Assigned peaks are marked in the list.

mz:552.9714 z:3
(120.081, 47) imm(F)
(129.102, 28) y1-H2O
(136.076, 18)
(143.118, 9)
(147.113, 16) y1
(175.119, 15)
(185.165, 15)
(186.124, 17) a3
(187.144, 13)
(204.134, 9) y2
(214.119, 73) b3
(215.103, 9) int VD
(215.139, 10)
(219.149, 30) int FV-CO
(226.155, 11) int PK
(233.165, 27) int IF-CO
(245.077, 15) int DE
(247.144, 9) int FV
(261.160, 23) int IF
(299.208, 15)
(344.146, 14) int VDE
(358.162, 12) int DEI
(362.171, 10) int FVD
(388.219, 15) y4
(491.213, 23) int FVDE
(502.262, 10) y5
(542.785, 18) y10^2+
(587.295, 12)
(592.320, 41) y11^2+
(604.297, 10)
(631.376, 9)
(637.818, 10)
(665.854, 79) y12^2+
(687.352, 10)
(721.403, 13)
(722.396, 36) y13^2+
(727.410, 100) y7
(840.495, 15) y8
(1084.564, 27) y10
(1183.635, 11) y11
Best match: GGVIFVDEIPKNPSGK
Posterior probability: 99%
PTMs: none; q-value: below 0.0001

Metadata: Sample source (organism): Drosophila melanogaster. Sample conditions: strain: S2R+; material: cells; genotype: control knockdown (lacZ dsRNA). Peptides were generated by digestion with trypsin. The fragmentation method was HCD, and the measurements were made on Q Exactive Plus.